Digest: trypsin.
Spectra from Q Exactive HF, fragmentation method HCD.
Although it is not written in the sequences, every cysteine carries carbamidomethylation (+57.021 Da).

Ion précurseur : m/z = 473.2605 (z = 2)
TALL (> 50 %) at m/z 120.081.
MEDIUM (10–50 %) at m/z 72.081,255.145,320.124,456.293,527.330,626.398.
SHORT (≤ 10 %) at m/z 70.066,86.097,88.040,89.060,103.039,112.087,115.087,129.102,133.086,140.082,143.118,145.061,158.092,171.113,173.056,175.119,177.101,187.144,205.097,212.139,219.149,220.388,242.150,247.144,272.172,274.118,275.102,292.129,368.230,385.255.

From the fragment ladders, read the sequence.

Precursor m/z 473.2605 at 2+ works out to 944.506 Da neutral mass.

y fragments, read from the C-terminus, starting with one water and one proton (19.018):
y1 175.119: +156.101 = R
y2 272.172: +97.053 = P
y3 385.255: +113.083 = L/I
y4 456.293: +71.038 = A
y5 527.330: +71.037 = A
y6 626.398: +99.068 = V
From the end of the y ladder to the whole peptide (MH+): 319.12 = residues left unassigned

b series, N-terminal end first, starting from the mass of a proton (1.007):
b2 173.056: +172.049 = perhaps D + G (order unknown)
b3 320.124: +147.068 = F

Sequence with mass gaps: [172.049]FVAALPR. I and L are not distinguished.

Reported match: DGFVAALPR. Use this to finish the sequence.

DG accounts for the 172.049 gap (calc. 172.048).
Its calculated mass is 944.508 Da, and the precursor gives 944.506.

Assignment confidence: 99%
Peak labels: {"immonium P": 70.066, "immonium V": 72.081, "immonium L/I": 86.097, "a1": 88.040, "immonium R-NH3": 112.087, "immonium F": 120.081, "internal VA-CO": 143.118, "a2": 145.061, "y1-NH3": 158.092, "internal VA": 171.113, "b2": 173.056, "y1": 175.119, "internal GF-CO": 177.101, "internal GF": 205.097, "internal FV-CO": 219.149, "internal VAA": 242.150, "internal FV": 247.144, "y2-NH3": 255.145, "y2": 272.172, "a3": 292.129, "b3": 320.124, "y3-NH3": 368.230, "y3": 385.255, "y4": 456.293, "y5": 527.330, "y6": 626.398}